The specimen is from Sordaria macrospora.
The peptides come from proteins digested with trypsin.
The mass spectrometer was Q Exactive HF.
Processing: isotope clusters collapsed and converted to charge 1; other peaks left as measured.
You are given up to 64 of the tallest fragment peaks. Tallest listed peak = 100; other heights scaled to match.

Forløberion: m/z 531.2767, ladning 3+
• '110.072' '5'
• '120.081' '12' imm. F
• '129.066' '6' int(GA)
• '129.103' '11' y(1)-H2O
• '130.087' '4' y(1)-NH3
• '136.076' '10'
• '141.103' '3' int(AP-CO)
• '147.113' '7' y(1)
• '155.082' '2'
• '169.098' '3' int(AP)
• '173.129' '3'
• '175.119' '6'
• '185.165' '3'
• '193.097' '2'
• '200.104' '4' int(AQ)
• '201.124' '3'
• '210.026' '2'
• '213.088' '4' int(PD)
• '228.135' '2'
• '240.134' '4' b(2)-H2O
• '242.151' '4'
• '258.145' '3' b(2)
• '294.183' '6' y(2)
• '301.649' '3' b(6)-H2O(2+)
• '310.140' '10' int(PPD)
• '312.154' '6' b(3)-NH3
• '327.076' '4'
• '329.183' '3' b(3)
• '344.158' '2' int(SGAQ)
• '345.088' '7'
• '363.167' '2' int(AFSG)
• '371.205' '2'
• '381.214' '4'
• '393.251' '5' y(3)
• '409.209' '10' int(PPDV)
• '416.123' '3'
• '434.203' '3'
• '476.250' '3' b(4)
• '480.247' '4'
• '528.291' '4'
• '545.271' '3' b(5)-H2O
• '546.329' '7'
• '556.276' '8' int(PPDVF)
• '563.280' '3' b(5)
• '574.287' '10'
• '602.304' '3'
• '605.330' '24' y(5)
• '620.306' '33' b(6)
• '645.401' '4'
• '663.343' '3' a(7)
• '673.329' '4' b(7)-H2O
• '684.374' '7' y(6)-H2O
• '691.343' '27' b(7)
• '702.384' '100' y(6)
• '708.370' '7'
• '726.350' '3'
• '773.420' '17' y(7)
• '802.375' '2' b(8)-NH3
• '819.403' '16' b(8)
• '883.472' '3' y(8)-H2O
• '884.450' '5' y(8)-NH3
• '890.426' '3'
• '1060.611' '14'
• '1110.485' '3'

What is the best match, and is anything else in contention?
KEAFSGAQAPPDVFK (high, 99%)

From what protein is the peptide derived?
BPL/LPL catalytic domain-containing protein (SMACR_00725, A0A8S9A2F1), residues 159 to 173.

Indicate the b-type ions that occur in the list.
b2, b3, b4, b5, b6, b7 and b8.